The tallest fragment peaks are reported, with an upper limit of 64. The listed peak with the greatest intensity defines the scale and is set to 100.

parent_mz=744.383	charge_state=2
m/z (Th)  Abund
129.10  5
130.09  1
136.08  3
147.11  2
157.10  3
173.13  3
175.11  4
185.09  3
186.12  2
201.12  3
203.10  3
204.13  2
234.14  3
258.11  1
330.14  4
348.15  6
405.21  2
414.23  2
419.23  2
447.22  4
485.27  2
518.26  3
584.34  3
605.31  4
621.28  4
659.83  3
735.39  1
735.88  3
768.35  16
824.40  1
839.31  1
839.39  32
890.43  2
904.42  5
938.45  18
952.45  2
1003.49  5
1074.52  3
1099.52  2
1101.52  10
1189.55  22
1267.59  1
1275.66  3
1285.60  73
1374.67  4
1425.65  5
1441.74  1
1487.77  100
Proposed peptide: LGKDAVEDLES[Formyl]VGK
Certainty: very weak
Precursor neutral mass: 1486.751 Da
Fragment assignments:
129.10	y1-H2O
130.09	y1-NH3
147.11	y1
186.12	y2-H2O
204.13	y2
414.23	b4
485.27	b5
584.34	b6
904.42	y8
1003.49	y9
1074.52	y10
1189.55	y11
1267.59	b12-NH3
1374.67	y13

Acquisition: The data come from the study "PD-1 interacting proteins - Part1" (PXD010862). Sample from Mus musculus. Conditions of this sample: material: CD4+ effector T cells; extract: Strep-Tactin affinity purification of PD-1 complexes. Proteolytic enzyme: trypsin. Data were collected on Orbitrap Fusion Lumos. The software merged each recognised isotope cluster into one peak at charge 1.